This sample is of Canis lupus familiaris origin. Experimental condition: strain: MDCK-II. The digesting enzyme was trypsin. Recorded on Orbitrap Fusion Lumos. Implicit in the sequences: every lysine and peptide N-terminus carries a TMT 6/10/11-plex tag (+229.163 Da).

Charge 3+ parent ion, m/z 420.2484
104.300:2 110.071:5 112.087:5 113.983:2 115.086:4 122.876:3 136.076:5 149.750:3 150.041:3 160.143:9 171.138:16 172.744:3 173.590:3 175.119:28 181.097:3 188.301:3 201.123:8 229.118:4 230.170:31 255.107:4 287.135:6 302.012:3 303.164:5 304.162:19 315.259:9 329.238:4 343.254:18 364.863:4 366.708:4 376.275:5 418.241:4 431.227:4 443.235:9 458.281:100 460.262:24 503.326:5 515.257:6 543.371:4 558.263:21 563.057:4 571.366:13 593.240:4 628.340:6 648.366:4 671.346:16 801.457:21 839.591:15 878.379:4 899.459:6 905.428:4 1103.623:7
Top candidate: LDILDRER
Probability correct: 99%
Mass error: -0.8 ppm
Intensity explained: 69%
Bond coverage: 6 of 7
Order not fixed by the main ion series: L4-D5
Peak annotations:
mz,ion
458.281,b2
230.170,intact tag
175.119,y1
460.262,y3
801.457,y6
558.263,y4-NH3
304.162,y2
343.254,b1
671.346,y5-NH3
571.366,b3
443.235,y3-NH3
315.259,a1
201.123,int(DI-CO)
899.459,y7-NH3
287.135,y2-NH3
112.087,imm R-NH3
229.118,int(DI)
543.371,a3